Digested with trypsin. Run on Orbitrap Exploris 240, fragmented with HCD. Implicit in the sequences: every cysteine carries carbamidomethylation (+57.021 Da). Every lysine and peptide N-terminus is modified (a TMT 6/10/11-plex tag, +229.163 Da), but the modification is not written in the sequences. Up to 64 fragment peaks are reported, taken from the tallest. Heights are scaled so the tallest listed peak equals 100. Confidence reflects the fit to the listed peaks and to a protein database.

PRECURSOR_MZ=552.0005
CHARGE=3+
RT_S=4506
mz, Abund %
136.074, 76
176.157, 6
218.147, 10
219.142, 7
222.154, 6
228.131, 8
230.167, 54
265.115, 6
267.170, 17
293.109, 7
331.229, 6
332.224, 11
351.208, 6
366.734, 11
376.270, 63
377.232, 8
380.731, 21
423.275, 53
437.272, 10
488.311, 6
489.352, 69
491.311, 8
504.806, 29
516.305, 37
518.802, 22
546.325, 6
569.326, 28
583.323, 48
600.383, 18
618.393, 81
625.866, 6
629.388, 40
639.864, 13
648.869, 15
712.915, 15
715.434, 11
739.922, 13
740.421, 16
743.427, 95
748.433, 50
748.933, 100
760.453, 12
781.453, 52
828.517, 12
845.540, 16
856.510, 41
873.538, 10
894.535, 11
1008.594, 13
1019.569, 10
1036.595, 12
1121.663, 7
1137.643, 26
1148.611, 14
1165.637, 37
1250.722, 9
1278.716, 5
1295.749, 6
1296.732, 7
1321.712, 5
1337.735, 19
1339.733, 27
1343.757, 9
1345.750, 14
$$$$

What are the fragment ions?
Imm-Y = 136.074, int LN = 228.131, whole tag = 230.167, int YE-CO = 265.115, b(2)²⁺ = 267.170, int YE = 293.109, y(1) = 376.270, b(1) = 377.232, b(4)²⁺ = 380.731, b(5)²⁺ = 437.272, y(2) = 489.352, b(2)-NH3 = 516.305, b(6)²⁺ = 518.802, precursor-NH3³⁺ = 546.325, b(7)²⁺ = 583.323, y(3)-H2O = 600.383, y(3) = 618.393, b(3)-NH3 = 629.388, b(8)²⁺ = 639.864, b(4)-NH3 = 743.427, b(4) = 760.453, y(4) = 781.453, a(5) = 845.540, b(5)-NH3 = 856.510, b(5) = 873.538, y(5) = 894.535, b(6)-NH3 = 1019.569, b(6) = 1036.595, y(7) = 1121.663, a(7) = 1137.643, b(7)-NH3 = 1148.611, b(7) = 1165.637, a(8) = 1250.722, b(8) = 1278.716

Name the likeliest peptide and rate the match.
1) FRLNLYELK (99%)

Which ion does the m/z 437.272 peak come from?
That peak, m/z 437.272, is b(5)²⁺: the first 5 residues (FRLNL), charge 2+.

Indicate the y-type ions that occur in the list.
y1, y2, y3, y4, y5 and y7.

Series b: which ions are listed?
b1, b2, b4, b5, b6, b7 and b8.

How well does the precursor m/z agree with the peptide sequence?
Taking 552.0079 as the calculated m/z, the error equals -13.5 ppm.